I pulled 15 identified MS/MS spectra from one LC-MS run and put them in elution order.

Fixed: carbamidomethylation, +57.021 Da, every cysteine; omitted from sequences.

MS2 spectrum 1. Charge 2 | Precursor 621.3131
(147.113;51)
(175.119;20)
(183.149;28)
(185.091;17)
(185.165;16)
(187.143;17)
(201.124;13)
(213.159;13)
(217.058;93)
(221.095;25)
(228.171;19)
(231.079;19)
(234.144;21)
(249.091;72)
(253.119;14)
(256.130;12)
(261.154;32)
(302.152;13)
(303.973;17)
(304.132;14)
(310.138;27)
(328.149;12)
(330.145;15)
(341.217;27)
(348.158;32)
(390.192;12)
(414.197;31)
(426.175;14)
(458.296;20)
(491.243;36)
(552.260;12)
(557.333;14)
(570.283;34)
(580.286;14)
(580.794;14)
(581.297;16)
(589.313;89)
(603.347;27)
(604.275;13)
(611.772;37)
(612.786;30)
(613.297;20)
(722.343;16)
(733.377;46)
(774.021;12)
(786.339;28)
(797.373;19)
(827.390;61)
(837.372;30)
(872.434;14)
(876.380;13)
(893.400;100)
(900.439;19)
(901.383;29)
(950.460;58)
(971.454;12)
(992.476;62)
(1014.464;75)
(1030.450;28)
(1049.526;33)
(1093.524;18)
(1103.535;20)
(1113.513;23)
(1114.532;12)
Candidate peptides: {"KVLDSFSNGM[Oxidation]K": "fairly confident"}
Fragment matches: {"y1": 147.113, "b2": 228.171, "p-64^2": 589.313, "y7-64": 722.343, "y7": 786.339, "y8-64": 837.372, "y8": 901.383, "y9-64": 950.460, "y9": 1014.464, "y10-64": 1049.526, "y10": 1113.513}
Another precursor seems to contribute: M[Oxidation]TVCLETENK, 2+, precursor 620.78. Ions: b2 249.091, y2 261.154, b3 348.158, y4 491.243, y6 733.377, y7 893.400, y8 992.476, y9 1093.524

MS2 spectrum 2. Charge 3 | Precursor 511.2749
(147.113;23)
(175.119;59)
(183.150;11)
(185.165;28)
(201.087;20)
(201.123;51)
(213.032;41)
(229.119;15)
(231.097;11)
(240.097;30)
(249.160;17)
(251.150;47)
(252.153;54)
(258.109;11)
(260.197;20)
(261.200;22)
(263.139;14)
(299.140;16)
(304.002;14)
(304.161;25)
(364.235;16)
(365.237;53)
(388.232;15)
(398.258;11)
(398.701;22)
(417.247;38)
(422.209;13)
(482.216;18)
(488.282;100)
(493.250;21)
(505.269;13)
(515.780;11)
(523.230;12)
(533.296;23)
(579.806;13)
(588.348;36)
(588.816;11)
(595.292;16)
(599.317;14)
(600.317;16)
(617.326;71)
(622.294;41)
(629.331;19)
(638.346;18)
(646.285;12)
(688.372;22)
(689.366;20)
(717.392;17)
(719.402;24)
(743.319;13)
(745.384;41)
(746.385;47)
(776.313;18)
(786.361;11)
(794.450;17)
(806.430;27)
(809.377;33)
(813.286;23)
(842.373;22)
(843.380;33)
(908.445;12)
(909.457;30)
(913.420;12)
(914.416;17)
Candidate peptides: {"QQVEQLSSSLERK": "fairly confident"}
Fragment matches: {"y1": 147.113, "b2-17": 240.097, "p-18^3": 505.269, "y9-17^2": 515.780, "y10-18^2": 579.806, "y10^2": 588.816, "b5-18": 595.292, "y11-18^2": 629.331, "y11^2": 638.346, "y6": 719.402, "y7": 806.430}
Another precursor seems to contribute: VGGHAAEYGAEALER, 3+, precursor 510.58. Ions: y1 175.119, y2 304.161, y3 417.247, y4 488.282, b6 493.250, y5 617.326, b7 622.294, y7 745.384, b9 842.373, y8 908.445

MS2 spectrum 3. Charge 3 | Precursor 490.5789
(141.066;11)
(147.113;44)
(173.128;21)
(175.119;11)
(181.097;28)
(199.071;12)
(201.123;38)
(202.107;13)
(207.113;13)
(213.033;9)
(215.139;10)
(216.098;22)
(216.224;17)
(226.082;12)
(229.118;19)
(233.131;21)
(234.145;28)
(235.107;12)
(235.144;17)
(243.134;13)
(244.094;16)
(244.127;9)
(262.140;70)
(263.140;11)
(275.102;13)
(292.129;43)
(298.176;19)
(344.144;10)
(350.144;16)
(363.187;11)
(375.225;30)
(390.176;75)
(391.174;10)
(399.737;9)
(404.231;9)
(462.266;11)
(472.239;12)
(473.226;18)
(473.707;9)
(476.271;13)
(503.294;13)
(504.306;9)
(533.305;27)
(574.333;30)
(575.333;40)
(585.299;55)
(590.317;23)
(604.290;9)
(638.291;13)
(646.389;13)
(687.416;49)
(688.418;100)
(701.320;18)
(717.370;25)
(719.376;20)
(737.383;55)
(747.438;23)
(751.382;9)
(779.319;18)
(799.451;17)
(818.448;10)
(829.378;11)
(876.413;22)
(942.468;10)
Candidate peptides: {"ADLEVLQSQHDSK": "fairly confident"}
Fragment matches: {"y1": 147.113, "y2": 234.145, "y4-17^2": 235.107, "y6": 701.320, "y7": 829.378, "y8": 942.468}
Another precursor seems to contribute: NEFNLESK, 2+, precursor 490.74. Ions: b2 244.094, y3 363.187, y4 476.271, y5 590.317, y6 737.383

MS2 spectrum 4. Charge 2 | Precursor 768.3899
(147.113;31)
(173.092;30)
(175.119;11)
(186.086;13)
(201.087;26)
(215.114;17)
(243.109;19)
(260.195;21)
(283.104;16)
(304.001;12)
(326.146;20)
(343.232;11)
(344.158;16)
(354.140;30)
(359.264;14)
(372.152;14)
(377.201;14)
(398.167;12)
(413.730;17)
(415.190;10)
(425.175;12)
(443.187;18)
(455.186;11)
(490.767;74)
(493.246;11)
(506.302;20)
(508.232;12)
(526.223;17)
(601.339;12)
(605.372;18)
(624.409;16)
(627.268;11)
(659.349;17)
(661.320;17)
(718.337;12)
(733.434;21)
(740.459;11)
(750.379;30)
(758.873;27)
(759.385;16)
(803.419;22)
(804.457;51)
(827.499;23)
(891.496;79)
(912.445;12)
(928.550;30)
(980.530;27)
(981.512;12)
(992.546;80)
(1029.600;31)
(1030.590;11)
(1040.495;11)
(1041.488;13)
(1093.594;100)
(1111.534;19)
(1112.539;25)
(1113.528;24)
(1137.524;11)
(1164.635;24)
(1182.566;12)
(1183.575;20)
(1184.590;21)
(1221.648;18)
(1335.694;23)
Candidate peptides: {"AEGGGATTSAQVM[Oxidation]VIK": "confident"}
Fragment matches: {"y1": 147.113, "a2": 173.092, "int GGA": 186.086, "b2": 201.087, "int GGGA": 243.109, "y2": 260.195, "a5": 344.158, "b5-18": 354.140, "y3": 359.264, "b5": 372.152, "b6-18": 425.175, "b6": 443.187, "y4": 506.302, "b7-18": 526.223, "y5": 605.372, "b8-18": 627.268, "y14-18^2": 659.349, "y6": 733.434, "p-18^2": 759.385, "y7": 804.457, "y8-64": 827.499, "y8": 891.496, "y9-64": 928.550, "y9": 992.546, "y10-64": 1029.600, "y10": 1093.594, "y11": 1164.635, "y12": 1221.648, "y14": 1335.694}

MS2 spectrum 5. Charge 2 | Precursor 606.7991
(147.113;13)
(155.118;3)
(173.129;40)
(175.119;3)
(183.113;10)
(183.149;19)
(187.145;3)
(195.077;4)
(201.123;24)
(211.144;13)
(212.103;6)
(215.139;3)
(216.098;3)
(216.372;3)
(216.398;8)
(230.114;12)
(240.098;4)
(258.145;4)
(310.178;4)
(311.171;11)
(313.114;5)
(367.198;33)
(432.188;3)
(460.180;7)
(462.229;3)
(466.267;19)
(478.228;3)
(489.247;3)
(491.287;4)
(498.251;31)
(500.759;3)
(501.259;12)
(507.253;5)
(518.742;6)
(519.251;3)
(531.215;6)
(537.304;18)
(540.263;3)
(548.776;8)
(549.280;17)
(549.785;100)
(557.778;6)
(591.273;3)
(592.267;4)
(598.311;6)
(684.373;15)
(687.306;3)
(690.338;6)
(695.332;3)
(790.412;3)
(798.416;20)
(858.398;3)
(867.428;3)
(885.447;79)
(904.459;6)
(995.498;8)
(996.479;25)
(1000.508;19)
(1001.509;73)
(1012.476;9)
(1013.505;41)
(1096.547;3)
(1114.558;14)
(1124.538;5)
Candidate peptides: {"TVGPYGETFNK": "fairly confident"}
Fragment matches: {"y1": 147.113, "a2": 173.129, "b2-18": 183.113, "b2": 201.123, "b3": 258.145, "y8^2": 478.228, "y6": 695.332, "y7": 858.398, "y9": 1012.476}
Another precursor seems to contribute: VTQSNFAVGYK, 2+, precursor 607.32. Ions: y2 310.178, y3 367.198, y4 466.267, y5 537.304, y6 684.373, y7 798.416, y8 885.447, y9 1013.505, y10 1114.558

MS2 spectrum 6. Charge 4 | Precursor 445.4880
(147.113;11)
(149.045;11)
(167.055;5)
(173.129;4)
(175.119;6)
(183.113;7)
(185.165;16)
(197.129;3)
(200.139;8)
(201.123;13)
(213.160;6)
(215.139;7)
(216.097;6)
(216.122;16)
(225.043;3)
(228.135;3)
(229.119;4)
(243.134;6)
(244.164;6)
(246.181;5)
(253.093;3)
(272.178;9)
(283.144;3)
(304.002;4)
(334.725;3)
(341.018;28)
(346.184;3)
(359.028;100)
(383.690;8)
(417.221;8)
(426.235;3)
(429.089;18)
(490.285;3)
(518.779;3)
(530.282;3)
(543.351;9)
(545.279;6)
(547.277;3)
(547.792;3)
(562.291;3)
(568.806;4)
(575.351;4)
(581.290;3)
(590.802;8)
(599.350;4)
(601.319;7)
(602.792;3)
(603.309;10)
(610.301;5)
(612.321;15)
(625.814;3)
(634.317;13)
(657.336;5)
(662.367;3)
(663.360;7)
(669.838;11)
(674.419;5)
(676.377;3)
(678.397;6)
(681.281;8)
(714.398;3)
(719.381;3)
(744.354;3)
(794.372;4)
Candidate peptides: {"VLEVASGSGQHIAHFAR": "confident"}
Fragment matches: {"y1": 175.119, "a2": 185.165, "b2": 213.160, "y9^3": 346.184, "y7^2": 426.235, "y9^2": 518.779, "y4": 530.282, "y10^2": 562.291, "y11^2": 590.802, "y5": 601.319, "y12^2": 634.317, "y13^2": 669.838, "y6": 714.398}

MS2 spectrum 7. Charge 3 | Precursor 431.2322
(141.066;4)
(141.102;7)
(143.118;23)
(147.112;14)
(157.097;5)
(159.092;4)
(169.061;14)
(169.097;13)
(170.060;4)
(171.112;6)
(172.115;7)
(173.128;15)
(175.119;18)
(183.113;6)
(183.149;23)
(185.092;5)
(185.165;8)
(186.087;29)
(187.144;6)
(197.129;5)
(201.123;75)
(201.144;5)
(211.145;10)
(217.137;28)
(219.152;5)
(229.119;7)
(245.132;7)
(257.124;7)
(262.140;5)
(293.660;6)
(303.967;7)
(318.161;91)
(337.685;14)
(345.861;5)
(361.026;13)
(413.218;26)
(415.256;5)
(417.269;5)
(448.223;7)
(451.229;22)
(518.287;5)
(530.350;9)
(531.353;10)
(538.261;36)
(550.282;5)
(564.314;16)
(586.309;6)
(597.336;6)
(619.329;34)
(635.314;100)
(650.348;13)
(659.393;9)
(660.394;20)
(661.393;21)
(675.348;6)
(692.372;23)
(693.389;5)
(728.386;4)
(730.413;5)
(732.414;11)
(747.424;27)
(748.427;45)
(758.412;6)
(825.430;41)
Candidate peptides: {"GQAPLPMAHIEK": "confident"}
Fragment matches: {"y1": 147.112, "b2-17": 169.061, "b2": 186.087, "b3": 257.124, "y9^3": 345.861, "y7^2": 413.218, "y9^2": 518.287, "b6": 564.314, "y5": 597.336, "y7": 825.430}

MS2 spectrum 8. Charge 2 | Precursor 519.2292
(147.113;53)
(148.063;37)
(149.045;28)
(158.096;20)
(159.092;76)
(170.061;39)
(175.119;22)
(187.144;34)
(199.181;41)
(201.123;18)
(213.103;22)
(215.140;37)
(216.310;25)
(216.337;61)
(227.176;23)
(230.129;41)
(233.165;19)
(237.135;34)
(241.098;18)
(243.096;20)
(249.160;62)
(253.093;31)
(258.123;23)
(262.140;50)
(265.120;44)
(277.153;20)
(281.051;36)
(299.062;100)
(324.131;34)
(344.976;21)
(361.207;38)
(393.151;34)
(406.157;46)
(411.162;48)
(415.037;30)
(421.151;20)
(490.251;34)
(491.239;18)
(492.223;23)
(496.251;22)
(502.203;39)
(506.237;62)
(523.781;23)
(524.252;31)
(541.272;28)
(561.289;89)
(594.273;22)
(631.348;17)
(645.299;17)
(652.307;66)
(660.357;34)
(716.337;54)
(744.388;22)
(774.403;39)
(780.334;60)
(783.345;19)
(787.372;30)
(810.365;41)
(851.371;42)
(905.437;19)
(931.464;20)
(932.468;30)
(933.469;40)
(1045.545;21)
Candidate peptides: {"WAADGWGM[Oxidation]K": "fairly confident"}
Fragment matches: {"y1": 147.113, "immonium W": 159.092, "a2": 230.129, "b2": 258.123, "y5": 594.273, "y6-64": 645.299, "y7-64": 716.337, "y7": 780.334, "y8-64": 787.372, "y8": 851.371}

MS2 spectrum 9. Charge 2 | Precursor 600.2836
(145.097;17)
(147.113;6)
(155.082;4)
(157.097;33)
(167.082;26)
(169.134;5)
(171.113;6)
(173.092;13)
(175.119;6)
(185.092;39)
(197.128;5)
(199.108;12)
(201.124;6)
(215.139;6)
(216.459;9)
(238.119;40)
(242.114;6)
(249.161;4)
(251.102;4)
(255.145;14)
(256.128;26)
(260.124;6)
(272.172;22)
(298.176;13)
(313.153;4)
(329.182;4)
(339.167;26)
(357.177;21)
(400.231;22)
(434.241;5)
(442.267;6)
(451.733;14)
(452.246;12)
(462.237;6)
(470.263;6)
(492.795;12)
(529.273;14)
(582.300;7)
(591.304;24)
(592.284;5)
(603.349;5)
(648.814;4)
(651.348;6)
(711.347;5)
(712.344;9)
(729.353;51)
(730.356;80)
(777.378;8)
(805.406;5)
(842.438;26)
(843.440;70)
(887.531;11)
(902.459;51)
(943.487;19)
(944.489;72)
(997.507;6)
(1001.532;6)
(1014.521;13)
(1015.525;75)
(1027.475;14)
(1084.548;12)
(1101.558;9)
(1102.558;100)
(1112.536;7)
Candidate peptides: {"TASYTDVWEK": "fairly confident"}
Fragment matches: {"a2": 145.097, "y1": 147.113, "b2-18": 155.082, "b2": 173.092, "b3-18": 242.114, "b3": 260.124, "y3": 462.237, "y6": 777.378, "y8": 1027.475}
Another precursor seems to contribute: TPVPSDIDISR, 2+, precursor 600.32. Ions: y1 175.119, b2 199.108, b3 298.176, y5 603.349, y7 805.406, y8 902.459, y9 1001.532

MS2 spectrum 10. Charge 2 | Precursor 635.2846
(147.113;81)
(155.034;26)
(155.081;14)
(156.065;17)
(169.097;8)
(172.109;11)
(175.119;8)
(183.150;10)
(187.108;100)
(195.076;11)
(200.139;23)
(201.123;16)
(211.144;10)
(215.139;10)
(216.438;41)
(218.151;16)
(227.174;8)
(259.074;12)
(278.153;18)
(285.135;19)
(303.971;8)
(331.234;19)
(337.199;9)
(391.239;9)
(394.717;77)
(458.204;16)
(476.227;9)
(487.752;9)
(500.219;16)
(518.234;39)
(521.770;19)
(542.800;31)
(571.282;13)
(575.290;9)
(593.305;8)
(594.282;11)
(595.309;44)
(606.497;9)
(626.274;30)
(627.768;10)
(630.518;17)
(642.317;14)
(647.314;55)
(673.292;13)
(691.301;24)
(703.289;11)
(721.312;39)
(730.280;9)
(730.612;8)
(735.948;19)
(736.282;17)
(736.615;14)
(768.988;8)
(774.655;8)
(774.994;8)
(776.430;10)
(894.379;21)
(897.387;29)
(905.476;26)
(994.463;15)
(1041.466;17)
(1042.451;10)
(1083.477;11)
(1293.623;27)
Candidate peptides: {"QM[Oxidation]DSNWTLMK": "fairly confident"}
Fragment matches: {"y1": 147.113, "b2-17": 259.074, "y2": 278.153, "y3": 391.239, "p-18^2": 626.274, "y8": 994.463}

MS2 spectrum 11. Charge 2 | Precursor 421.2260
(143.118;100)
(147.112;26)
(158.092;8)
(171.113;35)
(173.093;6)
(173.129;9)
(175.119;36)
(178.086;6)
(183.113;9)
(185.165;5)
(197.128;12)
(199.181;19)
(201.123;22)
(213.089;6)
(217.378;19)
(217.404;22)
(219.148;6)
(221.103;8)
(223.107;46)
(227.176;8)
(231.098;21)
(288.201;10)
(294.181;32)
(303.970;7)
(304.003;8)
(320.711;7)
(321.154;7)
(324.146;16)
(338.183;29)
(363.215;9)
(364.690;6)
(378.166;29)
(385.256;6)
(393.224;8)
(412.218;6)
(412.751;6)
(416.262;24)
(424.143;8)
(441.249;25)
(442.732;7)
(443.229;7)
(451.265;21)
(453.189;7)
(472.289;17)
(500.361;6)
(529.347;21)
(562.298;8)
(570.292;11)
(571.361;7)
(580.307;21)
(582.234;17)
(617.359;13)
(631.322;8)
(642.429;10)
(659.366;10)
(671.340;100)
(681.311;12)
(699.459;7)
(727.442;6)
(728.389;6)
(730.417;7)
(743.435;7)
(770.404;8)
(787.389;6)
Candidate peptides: {"AVTEFFK": "confident"}
Fragment matches: {"a2": 143.118, "y1": 147.112, "b2": 171.113, "y2": 294.181, "int TEF": 378.166, "p-18^2": 412.218, "y3": 441.249, "y4": 570.292, "y5": 671.340, "y6": 770.404}
Another precursor seems to contribute: WHEEVEIYR, 3+, precursor 420.87. Ions: y1 175.119, b2 324.146, y2 338.183, y3 451.265, b3 453.189, y4 580.307, b4 582.234

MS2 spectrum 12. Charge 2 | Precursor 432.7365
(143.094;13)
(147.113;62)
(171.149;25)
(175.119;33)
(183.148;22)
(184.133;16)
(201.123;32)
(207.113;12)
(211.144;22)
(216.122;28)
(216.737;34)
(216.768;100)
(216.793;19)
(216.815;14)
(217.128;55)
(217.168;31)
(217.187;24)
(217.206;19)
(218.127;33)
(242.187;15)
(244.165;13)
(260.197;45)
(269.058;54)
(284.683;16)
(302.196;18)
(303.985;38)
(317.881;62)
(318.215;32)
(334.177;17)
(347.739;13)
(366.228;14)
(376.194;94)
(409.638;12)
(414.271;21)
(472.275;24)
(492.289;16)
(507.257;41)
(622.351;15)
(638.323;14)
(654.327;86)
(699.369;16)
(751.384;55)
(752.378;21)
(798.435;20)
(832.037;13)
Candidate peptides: {"LPFSCLK": "confident"}
Fragment matches: {"y1": 147.113, "a2": 183.148, "b2": 211.144, "y2-18": 242.187, "y2": 260.197, "y6^2": 376.194, "y4": 507.257, "y5": 654.327, "y6": 751.384}

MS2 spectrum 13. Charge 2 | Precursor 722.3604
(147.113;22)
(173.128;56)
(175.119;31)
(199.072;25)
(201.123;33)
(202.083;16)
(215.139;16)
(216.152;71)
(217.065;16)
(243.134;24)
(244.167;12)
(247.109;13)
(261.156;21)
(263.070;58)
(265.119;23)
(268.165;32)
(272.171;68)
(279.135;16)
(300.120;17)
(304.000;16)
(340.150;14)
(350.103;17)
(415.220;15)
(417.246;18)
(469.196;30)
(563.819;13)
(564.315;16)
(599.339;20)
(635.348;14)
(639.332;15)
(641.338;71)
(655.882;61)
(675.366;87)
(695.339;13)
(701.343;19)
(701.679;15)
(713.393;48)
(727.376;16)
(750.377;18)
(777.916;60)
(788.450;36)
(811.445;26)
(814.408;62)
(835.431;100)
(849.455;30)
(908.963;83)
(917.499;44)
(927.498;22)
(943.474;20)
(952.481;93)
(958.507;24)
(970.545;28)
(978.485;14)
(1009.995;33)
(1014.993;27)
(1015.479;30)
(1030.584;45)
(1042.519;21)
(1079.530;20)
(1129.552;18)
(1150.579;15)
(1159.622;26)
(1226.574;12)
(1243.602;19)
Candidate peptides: {"SLNSDISYFGVGGK": "confident"}
Fragment matches: {"y1": 147.113, "a2": 173.128, "b2": 201.123, "y3": 261.156, "y5": 417.246, "y6": 564.315, "y7": 727.376, "y8": 814.408, "y9": 927.498, "y10": 1042.519, "y11": 1129.552, "y12-17": 1226.574, "y12": 1243.602}
Another precursor seems to contribute: ATIELELPTTTQK, 2+, precursor 722.90. Ions: b4 415.220, y6 675.366, y7 788.450, y8 917.499, y9 1030.584, y10 1159.622

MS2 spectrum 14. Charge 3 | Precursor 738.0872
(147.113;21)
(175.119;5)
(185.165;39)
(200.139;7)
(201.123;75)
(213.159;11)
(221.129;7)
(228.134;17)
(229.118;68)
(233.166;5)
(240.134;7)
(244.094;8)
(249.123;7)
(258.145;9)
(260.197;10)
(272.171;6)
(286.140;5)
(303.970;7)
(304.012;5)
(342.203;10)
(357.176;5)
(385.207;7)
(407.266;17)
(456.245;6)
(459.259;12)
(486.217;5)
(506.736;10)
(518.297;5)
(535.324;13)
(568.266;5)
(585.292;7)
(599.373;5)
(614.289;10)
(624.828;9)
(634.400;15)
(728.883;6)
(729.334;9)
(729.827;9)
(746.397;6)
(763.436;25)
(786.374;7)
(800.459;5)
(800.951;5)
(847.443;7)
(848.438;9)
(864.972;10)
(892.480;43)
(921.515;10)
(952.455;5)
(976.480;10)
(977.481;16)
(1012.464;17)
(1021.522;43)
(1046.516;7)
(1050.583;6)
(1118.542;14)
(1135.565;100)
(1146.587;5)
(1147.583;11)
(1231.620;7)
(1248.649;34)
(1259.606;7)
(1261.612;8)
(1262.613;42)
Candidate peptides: {"IGSILENSTLQTEVKPILEK": "fairly confident"}
Fragment matches: {"y1": 147.113, "b3-18": 240.134, "b3": 258.145, "y5": 599.373, "y14^2": 800.459, "y15^2": 864.972, "y16^2": 921.515}
Another precursor seems to contribute: VIDGLETLDELEK, 2+, precursor 737.39. Ions: b2 213.159, b4 385.207, y6 746.397, y7 847.443, y8 976.480, y10 1146.587, y11 1261.612

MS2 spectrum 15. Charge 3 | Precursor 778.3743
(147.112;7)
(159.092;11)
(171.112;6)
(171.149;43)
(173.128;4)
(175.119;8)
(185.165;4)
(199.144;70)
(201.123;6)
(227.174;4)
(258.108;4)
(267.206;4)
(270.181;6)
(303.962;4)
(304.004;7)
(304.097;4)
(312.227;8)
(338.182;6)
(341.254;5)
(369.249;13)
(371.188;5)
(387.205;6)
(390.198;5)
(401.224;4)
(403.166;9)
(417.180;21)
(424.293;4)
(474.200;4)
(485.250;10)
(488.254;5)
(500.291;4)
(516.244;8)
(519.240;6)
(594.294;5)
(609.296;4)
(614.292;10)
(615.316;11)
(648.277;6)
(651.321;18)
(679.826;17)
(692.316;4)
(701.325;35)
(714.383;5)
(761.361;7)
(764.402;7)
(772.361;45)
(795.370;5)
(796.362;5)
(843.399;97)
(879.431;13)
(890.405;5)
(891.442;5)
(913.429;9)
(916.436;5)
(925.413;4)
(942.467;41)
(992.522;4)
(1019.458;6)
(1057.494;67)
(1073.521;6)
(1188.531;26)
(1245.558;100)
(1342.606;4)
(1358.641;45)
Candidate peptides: {"KIEDLTELEGWEELEENEK": "fairly confident"}
Fragment matches: {"y1": 147.112, "immonium W": 159.092, "y3": 390.198, "y4": 519.240, "y5": 648.277, "y6": 761.361, "p-18^3": 772.361, "y7": 890.405, "y8": 1019.458}
Another precursor seems to contribute: VVIGMDVAASEFYR, 2+, precursor 778.89. Ions: y1 175.119, b2 199.144, b3 312.227, y2 338.182, b4 369.249, y3 485.250, b5 500.291, y4 614.292, b6 615.316, y5 701.325, b7 714.383, y7 843.399, y8 942.467, y9 1057.494, y10 1188.531, y11 1245.558, y12 1358.641

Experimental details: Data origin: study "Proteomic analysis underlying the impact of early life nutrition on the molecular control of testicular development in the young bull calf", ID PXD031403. Derived from Bos taurus. Holstein bull calves were fed a high or moderate plane of nutrition for the first 12 weeks of life. Testes parenchyma proteomes were compared to see how early life nutrition affects testicular development. Sample details: material: testes parenchyma. The peptides result from digestion with trypsin. Fragmentation by HCD; spectra measured on Q Exactive.